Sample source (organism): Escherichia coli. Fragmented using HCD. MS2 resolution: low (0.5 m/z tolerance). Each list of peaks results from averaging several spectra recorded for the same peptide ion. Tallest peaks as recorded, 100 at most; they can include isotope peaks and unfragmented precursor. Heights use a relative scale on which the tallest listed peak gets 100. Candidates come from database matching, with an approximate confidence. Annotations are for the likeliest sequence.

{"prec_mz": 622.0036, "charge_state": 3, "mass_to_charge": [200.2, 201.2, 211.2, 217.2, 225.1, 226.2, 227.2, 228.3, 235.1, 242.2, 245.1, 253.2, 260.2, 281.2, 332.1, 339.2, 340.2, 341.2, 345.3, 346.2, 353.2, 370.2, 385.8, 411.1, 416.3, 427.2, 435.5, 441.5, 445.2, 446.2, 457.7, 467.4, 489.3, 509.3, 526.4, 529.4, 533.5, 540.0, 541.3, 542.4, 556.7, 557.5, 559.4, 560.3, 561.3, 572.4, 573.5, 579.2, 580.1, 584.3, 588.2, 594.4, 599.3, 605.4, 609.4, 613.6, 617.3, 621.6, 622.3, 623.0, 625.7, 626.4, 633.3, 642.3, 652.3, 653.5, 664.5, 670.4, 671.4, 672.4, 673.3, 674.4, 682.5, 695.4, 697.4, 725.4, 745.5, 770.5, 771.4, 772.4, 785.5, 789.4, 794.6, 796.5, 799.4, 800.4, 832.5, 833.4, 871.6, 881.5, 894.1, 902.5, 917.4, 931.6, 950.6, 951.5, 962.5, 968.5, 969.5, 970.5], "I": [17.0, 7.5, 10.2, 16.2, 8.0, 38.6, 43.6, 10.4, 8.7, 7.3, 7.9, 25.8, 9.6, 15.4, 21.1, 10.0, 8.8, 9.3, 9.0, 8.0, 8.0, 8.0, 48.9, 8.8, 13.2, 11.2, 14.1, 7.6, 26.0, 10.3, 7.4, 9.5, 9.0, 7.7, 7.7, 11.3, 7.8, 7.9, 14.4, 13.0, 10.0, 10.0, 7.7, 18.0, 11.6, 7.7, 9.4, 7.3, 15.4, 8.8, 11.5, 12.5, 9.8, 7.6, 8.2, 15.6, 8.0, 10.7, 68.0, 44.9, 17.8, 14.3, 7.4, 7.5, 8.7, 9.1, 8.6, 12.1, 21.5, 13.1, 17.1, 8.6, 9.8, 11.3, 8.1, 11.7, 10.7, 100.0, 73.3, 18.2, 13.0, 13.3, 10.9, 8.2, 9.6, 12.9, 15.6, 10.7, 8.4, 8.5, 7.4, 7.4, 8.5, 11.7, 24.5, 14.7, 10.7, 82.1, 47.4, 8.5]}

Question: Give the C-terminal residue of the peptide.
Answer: Arginine, R.

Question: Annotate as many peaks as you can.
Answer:
| m/z | ion |
|---|---|
| 489.3 | y3 |
| 245.1 | y3^2+ |
| 560.3 | y4 |
| 673.3 | y5 |
| 770.5 | y6 |
| 385.8 | y6^2+ |
| 871.6 | y7 |
| 968.5 | y8 |
| 227.2 | b2 |
| 671.4 | b6 |
| 540.0 | y9-18^2+ |
| 674.4 | y5 isotope |
| 969.5 | y8 isotope |

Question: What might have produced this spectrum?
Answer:
- LILSEDPQPTPLAWQR, near certain

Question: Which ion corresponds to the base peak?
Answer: The annotation at m/z 770.5 is y6, which stands for the last 6 residues (PLAWQR), charge 1+.